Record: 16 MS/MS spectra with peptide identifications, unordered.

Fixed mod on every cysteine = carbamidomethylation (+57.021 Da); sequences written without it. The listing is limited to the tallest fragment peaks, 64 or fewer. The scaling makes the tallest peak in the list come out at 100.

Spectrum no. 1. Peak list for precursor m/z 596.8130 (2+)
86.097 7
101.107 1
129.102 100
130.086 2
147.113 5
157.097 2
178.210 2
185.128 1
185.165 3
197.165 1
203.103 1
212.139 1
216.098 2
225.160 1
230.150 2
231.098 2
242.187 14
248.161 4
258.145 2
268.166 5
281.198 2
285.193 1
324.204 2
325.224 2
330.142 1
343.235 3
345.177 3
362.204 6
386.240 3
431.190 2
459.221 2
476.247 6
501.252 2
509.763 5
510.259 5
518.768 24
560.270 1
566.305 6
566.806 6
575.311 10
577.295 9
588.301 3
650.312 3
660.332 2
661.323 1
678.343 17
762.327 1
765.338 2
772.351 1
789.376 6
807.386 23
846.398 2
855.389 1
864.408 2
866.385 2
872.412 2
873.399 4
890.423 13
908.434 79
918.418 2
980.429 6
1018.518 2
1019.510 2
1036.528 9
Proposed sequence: [Acetyl]-IKTETTNNTK with an M+1 precursor - confident
Chemical formula: C49H86N14O20
Bonds covered: 9 of 9
Stretches of unproven order: none
Peak identities:
ion	m/z
immonium L/I	86.097
immonium K	101.107
y1-18	129.102
y1-17	130.086
y1	147.113
int TT	203.103
int TN	216.098
y2-18	230.150
int TE	231.098
y2	248.161
int TNN	330.142
y3-17	345.177
y3	362.204
int TTNN	431.190
y4-17	459.221
y4	476.247
y9-18^2+	509.763
y9-17^2+	510.259
y9^2+	518.768
y5-17	560.270
y5	577.295
y6-18	660.332
y6-17	661.323
y6	678.343
y7-18	789.376
y7	807.386
y8-18	890.423
y8	908.434
y9-18	1018.518
y9-17	1019.510
y9	1036.528

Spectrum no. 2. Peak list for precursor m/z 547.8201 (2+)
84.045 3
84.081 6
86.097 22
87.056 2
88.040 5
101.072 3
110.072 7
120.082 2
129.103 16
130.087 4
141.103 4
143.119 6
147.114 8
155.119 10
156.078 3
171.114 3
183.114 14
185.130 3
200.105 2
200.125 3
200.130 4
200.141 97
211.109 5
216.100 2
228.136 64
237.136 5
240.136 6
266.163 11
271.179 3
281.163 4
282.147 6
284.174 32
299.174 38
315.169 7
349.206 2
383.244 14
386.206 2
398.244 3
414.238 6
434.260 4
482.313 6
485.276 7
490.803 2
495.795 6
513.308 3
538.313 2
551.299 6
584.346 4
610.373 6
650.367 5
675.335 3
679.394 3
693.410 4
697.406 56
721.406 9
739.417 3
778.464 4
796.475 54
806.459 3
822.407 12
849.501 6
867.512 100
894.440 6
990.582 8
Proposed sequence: [Acetyl]-KGSIRHINK - fairly confident
Chemical formula: C47H83N17O13
Bonds covered: 6 of 8
Stretches of unproven order: I4-R5, I7-N8
Peak identities:
ion	m/z
immonium K-17	84.081
immonium L/I	86.097
immonium N	87.056
immonium H	110.072
y1-18	129.103
y1-17	130.087
a1	143.119
y1	147.114
b1	171.114
a2	200.141
b2-17	211.109
b2	228.136
b5-17^2+	284.174
b3	315.169
y7^2+	434.260
b5	584.346
y5-17	650.367
a6	693.410
b6	721.406
y7-18	849.501
y7	867.512

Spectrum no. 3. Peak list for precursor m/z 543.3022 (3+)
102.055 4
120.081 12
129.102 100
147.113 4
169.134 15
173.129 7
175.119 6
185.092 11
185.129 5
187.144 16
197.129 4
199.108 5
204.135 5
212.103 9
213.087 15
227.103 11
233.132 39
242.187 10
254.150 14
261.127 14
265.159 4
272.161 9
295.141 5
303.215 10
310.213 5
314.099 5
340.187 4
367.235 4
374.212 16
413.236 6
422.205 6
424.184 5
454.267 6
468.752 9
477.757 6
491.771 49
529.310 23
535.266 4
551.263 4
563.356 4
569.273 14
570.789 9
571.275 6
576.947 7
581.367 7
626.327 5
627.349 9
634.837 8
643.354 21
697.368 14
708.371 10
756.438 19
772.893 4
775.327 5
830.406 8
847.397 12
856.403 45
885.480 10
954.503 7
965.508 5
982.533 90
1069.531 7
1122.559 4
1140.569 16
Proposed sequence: M[Oxidation]LIASIPEINPEKR with an M+1 precursor - confident
Chemical formula: C71H123N19O22S
Bonds covered: 9 of 13
Stretches of unproven order: M1-L2, A4-I6, P11-E12
Peak identities:
ion	m/z
immonium E	102.055
y1	175.119
b2-64	197.129
a2	233.132
int IAS-18	254.150
b2	261.127
y4^2+	265.159
int IAS	272.161
y2	303.215
b3-64	310.213
int IPE	340.187
b3	374.212
y8^2+	491.771
y4	529.310
b6-64	581.367
y5-17	626.327
y11^2+	627.349
y5	643.354
y6	756.438
y7	885.480
y8-17	965.508
y8	982.533

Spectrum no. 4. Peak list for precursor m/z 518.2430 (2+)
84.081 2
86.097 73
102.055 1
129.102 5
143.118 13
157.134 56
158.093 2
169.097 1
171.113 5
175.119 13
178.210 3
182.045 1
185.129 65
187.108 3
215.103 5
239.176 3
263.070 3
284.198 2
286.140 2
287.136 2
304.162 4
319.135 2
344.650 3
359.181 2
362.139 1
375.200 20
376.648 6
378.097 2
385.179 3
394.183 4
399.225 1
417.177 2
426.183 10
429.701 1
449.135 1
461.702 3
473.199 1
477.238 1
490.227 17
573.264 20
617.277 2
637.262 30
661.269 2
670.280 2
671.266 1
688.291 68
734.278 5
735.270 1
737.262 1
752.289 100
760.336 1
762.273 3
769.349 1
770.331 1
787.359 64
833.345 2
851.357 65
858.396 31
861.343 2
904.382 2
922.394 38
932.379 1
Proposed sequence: [Acetyl]-KLN[Deamidated]EEM[Oxidation]GR - confident
Chemical formula: C41H70N12O17S
Bonds covered: 4 of 7
Stretches of unproven order: E4-G7
Peak identities:
ion	m/z
immonium K-17	84.081
immonium L/I	86.097
immonium E	102.055
a1	143.118
y1-17	158.093
b1	171.113
y1	175.119
b2	284.198
y5-64^2+	287.136
y5^2+	319.135
y6-64^2+	344.650
y6^2+	376.648
b3	399.225
y5-64	573.264
y5	637.262
y6-64	688.291
y6-18	734.278
y6-17	735.270
y6	752.289

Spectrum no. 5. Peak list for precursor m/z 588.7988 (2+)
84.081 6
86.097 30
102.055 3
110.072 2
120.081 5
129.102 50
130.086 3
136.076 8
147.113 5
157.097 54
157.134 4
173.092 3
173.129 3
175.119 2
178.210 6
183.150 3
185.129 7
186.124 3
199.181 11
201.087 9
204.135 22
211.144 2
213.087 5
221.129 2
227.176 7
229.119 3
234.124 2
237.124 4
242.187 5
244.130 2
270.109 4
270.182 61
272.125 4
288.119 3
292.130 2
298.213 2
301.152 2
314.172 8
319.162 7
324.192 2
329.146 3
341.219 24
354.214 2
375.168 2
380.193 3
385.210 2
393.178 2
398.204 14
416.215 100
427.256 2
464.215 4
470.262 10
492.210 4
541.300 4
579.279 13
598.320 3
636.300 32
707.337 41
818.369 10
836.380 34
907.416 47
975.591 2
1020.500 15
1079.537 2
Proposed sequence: [Acetyl]-LLAEAGYPDGK with an M+1 precursor - fairly confident
Chemical formula: C53H82N12O18
Bonds covered: 10 of 10
Stretches of unproven order: none
Peak identities:
ion	m/z
immonium K-17	84.081
immonium L/I	86.097
immonium E	102.055
y1-18	129.102
y1-17	130.086
immonium Y	136.076
y1	147.113
int LA-28	157.134
int AE-28	173.092
int LA	185.129
y2-18	186.124
int AE	201.087
y2	204.135
int PD	213.087
int PDG	270.109
int AEA	272.125
int AGY	292.130
y3-18	301.152
int LAE	314.172
y3	319.162
int AEAG	329.146
int LAEA	385.210
y4-18	398.204
y4	416.215
y5	579.279
y6	636.300
y7	707.337
y8-18	818.369
y8	836.380
y9	907.416
y10	1020.500

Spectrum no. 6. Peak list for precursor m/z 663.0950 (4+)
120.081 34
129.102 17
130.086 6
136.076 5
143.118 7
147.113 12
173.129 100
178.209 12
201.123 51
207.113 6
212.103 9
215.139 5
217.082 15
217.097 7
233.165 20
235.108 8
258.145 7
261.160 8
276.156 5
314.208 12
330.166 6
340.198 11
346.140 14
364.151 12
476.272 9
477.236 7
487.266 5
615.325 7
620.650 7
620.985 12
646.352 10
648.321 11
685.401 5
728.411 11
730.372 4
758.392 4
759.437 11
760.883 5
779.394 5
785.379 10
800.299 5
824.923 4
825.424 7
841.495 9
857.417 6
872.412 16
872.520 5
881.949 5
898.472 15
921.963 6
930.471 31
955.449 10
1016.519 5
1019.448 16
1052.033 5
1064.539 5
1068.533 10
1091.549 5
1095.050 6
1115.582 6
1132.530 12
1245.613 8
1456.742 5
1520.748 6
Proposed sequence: SLLFSELPNKFQIIM[Oxidation]SHGDSIEK - confident
Chemical formula: C119H189N29O37S
Bonds covered: 16 of 22
Stretches of unproven order: S1-L2, S5-L7, F11-Q12, G18-D19, S20-I21
Peak identities:
ion	m/z
immonium F	120.081
y1-18	129.102
y1-17	130.086
y1	147.113
a2	173.129
b2	201.123
int FS-28	207.113
int PN	212.103
int SE	217.082
int FS-18	217.097
int LF-28	233.165
int FS	235.108
y2-18	258.145
int LF	261.160
y2	276.156
b3	314.208
int SEL	330.166
int PNK	340.198
int FSE-18	346.140
int FSE	364.151
y4	476.272
int LFSE	477.236
int PNKF	487.266
int PNKFQ	615.325
y16^3+	620.650
y16^3+ iso1	620.985
y6	648.321
int PNKFQI	728.411
y19^3+	730.372
y13^2+	760.883
y20^3+	779.394
y7	785.379
y14^2+	824.923
y14^2+ iso1	825.424
y8	872.412
y15^2+	881.949
y16-64^2+	898.472
y16-17^2+	921.963
y16^2+	930.471
y9-64	955.449
y9	1019.448
y10-64	1068.533
y19^2+	1095.050
y10	1132.530
y11	1245.613
y13-64	1456.742
y13	1520.748

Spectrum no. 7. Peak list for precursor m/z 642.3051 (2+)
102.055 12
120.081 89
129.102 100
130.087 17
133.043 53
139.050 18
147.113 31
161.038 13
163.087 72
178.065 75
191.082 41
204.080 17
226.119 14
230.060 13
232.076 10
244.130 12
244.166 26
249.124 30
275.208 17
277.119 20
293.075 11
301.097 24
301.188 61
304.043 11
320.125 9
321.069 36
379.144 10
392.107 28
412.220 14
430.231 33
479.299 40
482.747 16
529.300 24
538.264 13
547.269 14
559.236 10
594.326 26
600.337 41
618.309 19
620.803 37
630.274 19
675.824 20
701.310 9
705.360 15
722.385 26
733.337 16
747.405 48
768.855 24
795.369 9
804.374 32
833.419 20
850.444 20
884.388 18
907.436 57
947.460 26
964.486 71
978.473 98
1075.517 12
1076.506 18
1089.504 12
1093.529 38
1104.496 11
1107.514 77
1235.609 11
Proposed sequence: [Acetyl]-FENQQDGFKK with an M+1 precursor - fairly confident
Chemical formula: C57H83N15O19
Bonds covered: 8 of 9
Stretches of unproven order: G7-F8
Peak identities:
ion	m/z
immonium E	102.055
immonium F	120.081
y1-18	129.102
y1-17	130.087
y1	147.113
y2	275.208
int DGF	320.125
y4	479.299
y8^2+	482.747
y9-18^2+	538.264
y9^2+	547.269
y5	594.326
y6-17	705.360
y6	722.385
y7-17	833.419
y7	850.444
y8-17	947.460
y8	964.486
y9-18	1075.517
y9-17	1076.506
y9	1093.529

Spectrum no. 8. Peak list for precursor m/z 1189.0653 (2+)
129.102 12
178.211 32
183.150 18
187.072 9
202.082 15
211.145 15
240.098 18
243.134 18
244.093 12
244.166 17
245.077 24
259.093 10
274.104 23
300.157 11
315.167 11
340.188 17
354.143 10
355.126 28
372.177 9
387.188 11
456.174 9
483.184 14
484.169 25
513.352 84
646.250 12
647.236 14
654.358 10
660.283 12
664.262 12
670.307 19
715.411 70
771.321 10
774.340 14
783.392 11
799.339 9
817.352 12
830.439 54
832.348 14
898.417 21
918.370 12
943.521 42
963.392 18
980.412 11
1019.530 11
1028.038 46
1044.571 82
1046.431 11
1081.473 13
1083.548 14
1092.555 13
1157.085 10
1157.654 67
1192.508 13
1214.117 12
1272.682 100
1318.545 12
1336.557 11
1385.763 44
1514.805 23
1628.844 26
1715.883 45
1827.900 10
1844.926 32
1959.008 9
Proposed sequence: [Glu->pyro-Glu]-EEPIES[Phospho]NEIDLTIDSDLRPK with an M+2 precursor - fairly confident
Chemical formula: C98H160N25O41P
Bonds covered: 11 of 19
Stretches of unproven order: E1-S6, S15-D16, L17-R18, P19-K20
Peak identities:
ion	m/z
y1-18	129.102
int PI-28	183.150
int PI	211.145
int IE	243.134
int NE	244.093
y2	244.166
int EPI	340.188
y4	513.352
y6	715.411
y7	830.439
y8	943.521
y9	1044.571
y19-98^2+	1083.548
y10	1157.654
y11	1272.682
y12	1385.763
y13	1514.805
y14	1628.844

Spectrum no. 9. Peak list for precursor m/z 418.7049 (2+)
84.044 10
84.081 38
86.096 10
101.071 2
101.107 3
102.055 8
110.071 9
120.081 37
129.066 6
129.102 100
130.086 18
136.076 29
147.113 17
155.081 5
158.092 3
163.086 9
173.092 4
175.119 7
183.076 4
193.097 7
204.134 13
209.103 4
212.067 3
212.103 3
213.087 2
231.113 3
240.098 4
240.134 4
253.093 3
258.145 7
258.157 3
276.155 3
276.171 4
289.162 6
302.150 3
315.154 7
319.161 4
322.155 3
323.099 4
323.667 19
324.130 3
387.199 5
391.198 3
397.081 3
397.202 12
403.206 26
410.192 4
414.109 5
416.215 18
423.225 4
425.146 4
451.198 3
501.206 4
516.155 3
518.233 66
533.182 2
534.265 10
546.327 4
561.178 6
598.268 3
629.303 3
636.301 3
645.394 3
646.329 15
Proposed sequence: [Acetyl]-FKDNGGR with an M+1 precursor - fairly confident
Chemical formula: C35H54N12O12
Bonds covered: 5 of 6
Stretches of unproven order: none
Peak identities:
ion	m/z
immonium K-17	84.081
immonium K	101.107
immonium F	120.081
y1-17	158.092
y1	175.119
y3	289.162
y6-17^2+	315.154
y6^2+	323.667
y4	403.206
y5-17	501.206
y5	518.233
y6-17	629.303
y6	646.329

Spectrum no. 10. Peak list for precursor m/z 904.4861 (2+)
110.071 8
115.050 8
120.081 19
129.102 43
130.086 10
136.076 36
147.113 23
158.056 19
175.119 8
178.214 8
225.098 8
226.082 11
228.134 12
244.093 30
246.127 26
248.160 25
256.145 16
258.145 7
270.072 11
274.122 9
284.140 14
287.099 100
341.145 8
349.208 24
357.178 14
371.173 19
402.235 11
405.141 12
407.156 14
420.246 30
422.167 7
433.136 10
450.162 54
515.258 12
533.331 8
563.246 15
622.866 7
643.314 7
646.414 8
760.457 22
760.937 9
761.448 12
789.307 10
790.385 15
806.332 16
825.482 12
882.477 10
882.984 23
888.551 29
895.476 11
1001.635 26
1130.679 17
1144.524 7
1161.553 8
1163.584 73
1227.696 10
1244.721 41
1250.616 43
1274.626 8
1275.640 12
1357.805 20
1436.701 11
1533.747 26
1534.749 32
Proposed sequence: [Acetyl]-N[Deamidated]EYINEIKNLIATTK with an M+1 precursor - fairly confident
Chemical formula: C80H131N19O28
Bonds covered: 13 of 14
Stretches of unproven order: N1-E2
Peak identities:
ion	m/z
y1-18	129.102
y1-17	130.086
immonium Y	136.076
y1	147.113
int NE-18	226.082
int IN	228.134
int NE	244.093
y2	248.160
y3	349.208
int INE	357.178
y4-18	402.235
y4	420.246
y5	533.331
y11^2+	622.866
y6	646.414
y7	760.457
y13^2+	760.937
y13^2+ iso1	761.448
y8	888.551
y9	1001.635
y10	1130.679
b9-17	1144.524
b9	1161.553
y11-17	1227.696
y11	1244.721
b10	1274.626
b10 iso1	1275.640
y12	1357.805

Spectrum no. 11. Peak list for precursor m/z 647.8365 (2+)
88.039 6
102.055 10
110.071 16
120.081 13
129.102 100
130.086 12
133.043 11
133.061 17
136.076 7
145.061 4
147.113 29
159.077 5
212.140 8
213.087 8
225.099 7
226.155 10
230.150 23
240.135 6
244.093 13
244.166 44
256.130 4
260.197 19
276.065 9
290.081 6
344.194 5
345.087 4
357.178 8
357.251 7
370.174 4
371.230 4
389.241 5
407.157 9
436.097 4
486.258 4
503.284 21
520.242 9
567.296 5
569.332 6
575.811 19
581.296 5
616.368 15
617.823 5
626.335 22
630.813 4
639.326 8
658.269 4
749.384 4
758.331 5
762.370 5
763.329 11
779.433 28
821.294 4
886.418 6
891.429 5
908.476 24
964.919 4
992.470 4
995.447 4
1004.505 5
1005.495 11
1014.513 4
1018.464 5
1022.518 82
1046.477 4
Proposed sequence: [Acetyl]-TKNEYINEIK with an M+1 precursor - confident
Chemical formula: C57H92N14O20
Bonds covered: 9 of 9
Stretches of unproven order: none
Peak identities:
ion	m/z
immonium E	102.055
y1-18	129.102
y1-17	130.086
immonium Y	136.076
y1	147.113
int NE	244.093
a2	244.166
y2	260.197
int INE	357.178
y3-18	371.230
y3	389.241
int NEY	407.157
y4-17	486.258
y4	503.284
int NEYI	520.242
y9-17^2+	567.296
y9^2+	575.811
y5	616.368
y6	779.433
y7	908.476
y8-18	1004.505
y8-17	1005.495
y8	1022.518

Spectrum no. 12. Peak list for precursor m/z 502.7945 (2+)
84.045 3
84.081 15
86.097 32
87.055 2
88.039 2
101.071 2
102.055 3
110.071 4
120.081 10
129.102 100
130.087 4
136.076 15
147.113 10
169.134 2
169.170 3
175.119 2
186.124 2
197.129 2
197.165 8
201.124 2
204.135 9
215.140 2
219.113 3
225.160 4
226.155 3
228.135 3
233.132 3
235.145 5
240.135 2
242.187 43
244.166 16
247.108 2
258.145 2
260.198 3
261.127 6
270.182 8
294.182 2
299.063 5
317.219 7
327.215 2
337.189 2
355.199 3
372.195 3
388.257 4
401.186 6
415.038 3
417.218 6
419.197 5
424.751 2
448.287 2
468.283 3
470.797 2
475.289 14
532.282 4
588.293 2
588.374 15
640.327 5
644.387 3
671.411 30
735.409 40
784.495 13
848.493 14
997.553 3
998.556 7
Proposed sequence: [Acetyl]-ILM[Oxidation]VTAIGK with an M+1 precursor - fairly confident
Chemical formula: C45H82N10O13S
Bonds covered: 7 of 8
Stretches of unproven order: V4-T5
Peak identities:
ion	m/z
immonium K-17	84.081
immonium L/I	86.097
y1-18	129.102
y1-17	130.087
y1	147.113
y2-18	186.124
y2	204.135
y3	317.219
y4	388.257
int M[Oxidation]VTA	419.197
y8^2+	424.751
y6	588.374
y7-64	671.411
y7	735.409
y8-64	784.495
y8	848.493

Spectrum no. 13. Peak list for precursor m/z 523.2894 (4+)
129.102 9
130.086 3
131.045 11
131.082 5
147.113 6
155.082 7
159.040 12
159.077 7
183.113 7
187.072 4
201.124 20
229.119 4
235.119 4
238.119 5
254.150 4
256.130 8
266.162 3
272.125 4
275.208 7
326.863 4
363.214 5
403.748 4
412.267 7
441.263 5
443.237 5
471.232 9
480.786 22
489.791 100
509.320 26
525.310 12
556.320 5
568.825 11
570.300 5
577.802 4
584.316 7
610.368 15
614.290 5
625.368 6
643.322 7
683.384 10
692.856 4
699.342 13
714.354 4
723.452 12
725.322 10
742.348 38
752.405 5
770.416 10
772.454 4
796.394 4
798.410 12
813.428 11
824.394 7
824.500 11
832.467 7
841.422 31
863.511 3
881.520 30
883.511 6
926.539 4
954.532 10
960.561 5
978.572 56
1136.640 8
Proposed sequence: [Acetyl]-DIERGQ[Deamidated]VLSAPGTITPHKK - fairly confident
Chemical formula: C91H152N26O30
Bonds covered: 12 of 18
Stretches of unproven order: D1-V7
Peak identities:
ion	m/z
y1-18	129.102
y1-17	130.086
int SA-28	131.082
y1	147.113
int PG	155.082
int SA	159.077
int LS-18	183.113
int GQ[Deamidated]	187.072
int LS	201.124
int Q[Deamidated]V	229.119
int PH	235.119
int SAP-18	238.119
int SAP	256.130
int HK	266.162
y2	275.208
y9^3+	326.863
int PHK	363.214
y7-18^2+	403.748
y3	412.267
y8^2+	441.263
y9-18^2+	480.786
y9^2+	489.791
y4	509.320
y10^2+	525.310
y11^2+	568.825
y5	610.368
y12^2+	625.368
y6	723.452
y7	824.500
y8-18	863.511
y8	881.520
y9-18	960.561
y9	978.572
y11	1136.640

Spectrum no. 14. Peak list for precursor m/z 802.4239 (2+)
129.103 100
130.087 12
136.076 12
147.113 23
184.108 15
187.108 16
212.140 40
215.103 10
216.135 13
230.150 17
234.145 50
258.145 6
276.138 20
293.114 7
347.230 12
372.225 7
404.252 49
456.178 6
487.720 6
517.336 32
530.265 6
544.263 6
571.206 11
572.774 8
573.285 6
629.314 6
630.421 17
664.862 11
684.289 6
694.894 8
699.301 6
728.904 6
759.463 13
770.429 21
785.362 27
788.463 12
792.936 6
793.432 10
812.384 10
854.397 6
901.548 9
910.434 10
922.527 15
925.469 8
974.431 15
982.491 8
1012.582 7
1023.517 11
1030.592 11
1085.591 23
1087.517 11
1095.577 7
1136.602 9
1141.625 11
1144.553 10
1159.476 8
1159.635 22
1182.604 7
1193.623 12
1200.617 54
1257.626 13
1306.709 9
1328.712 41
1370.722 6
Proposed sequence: M[Oxidation]KKDYYEILGLSK - confident
Chemical formula: C73H118N16O22S
Bonds covered: 11 of 12
Stretches of unproven order: K3-D4
Peak identities:
ion	m/z
y1-18	129.103
y1-17	130.087
immonium Y	136.076
y1	147.113
b2-64	212.140
y2-18	216.135
y2	234.145
int GLS	258.145
b2	276.138
int YE	293.114
y3	347.230
int KKD	372.225
y4	404.252
int YYE	456.178
b7^2+	487.720
y5	517.336
b8^2+	544.263
int DYYE	571.206
b10^2+	629.314
y6	630.421
y11^2+	664.862
y12^2+	728.904
y7	759.463
precursor-64^2+	770.429
b7-64	910.434
y8	922.527
b7	974.431
b8-64	1023.517
y9	1085.591
b8	1087.517
b9-64	1136.602
b10-64	1193.623
b10	1257.626
b11-64	1306.709
y11	1328.712

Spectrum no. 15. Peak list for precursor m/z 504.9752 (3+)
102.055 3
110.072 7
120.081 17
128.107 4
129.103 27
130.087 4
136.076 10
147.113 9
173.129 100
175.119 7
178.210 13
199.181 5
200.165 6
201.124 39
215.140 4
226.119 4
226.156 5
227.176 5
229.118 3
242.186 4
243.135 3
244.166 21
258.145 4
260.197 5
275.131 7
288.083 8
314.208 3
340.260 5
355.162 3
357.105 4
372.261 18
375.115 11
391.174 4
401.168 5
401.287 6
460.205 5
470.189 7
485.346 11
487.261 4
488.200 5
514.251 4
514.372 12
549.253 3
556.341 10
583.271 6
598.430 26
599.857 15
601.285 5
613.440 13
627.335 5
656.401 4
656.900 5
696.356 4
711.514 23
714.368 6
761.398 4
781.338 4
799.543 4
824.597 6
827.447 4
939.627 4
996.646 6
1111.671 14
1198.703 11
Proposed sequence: SILSN[Deamidated]GDIILIKPK with an M+1 precursor - confident
Chemical formula: C69H122N16O21
Bonds covered: 12 of 13
Stretches of unproven order: S1-I2
Peak identities:
ion	m/z
y1-18	129.103
y1-17	130.087
y1	147.113
a2	173.129
int IL-28	199.181
b2	201.124
y2-18	226.156
int IL	227.176
int DI	229.118
int IK	242.186
y2	244.166
int N[Deamidated]GD	288.083
b3	314.208
int IIL	340.260
y3	372.261
int SN[Deamidated]GD	375.115
int N[Deamidated]GDI	401.168
y4	485.346
y10^2+	556.341
y5	598.430
y11^2+	599.857
y12^2+	656.401
y12^2+ iso1	656.900
y6	711.514
y7	824.597
y8	939.627
y9	996.646
y10	1111.671
y11	1198.703

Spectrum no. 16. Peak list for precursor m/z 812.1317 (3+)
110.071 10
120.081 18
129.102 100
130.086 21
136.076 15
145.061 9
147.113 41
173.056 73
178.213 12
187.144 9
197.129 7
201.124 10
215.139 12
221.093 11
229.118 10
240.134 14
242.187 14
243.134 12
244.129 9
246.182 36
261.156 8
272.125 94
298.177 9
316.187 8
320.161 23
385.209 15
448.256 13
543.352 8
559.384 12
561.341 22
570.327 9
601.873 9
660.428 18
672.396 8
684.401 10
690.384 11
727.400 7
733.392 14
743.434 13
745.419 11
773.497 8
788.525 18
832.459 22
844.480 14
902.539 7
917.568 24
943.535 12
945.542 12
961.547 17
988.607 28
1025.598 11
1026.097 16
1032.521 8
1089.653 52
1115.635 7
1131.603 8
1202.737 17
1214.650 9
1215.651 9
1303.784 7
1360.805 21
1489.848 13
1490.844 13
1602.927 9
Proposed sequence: [Acetyl]-EVLKGYVLEGTLTAEKTTLVVK with an M+1 precursor - confident
Chemical formula: C111H189N25O35
Bonds covered: 15 of 21
Stretches of unproven order: E1-L3, G5-V7, T18-V20
Peak identities:
ion	m/z
y1-18	129.102
y1-17	130.086
immonium Y	136.076
y1	147.113
a2	243.134
y2	246.182
int TLT-18	298.177
int TLT	316.187
int GYV	320.161
int KGYV	448.256
y5	559.384
y11^2+	601.873
y6	660.428
y13-17^2+	672.396
y7	788.525
y8	917.568
y18^2+	961.547
y9	988.607
y19^2+	1025.598
y19^2+ iso1	1026.097
y10	1089.653
y11	1202.737
y12	1303.784
y13	1360.805
y14	1489.848
y14 iso1	1490.844
y15	1602.927

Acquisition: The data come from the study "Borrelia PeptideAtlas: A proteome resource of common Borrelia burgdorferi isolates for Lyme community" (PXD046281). The sample material stems from Borreliella burgdorferi. Proteome resource for common Borrelia burgdorferi isolates, built from total proteome, secretome and membrane proteome datasets of laboratory and infective isolates grown under different conditions. These runs cover B31 in stationary phase, surface-biotinylated membrane proteome of B31-5A4, and a high pH fractionated total proteome of B31-5A4. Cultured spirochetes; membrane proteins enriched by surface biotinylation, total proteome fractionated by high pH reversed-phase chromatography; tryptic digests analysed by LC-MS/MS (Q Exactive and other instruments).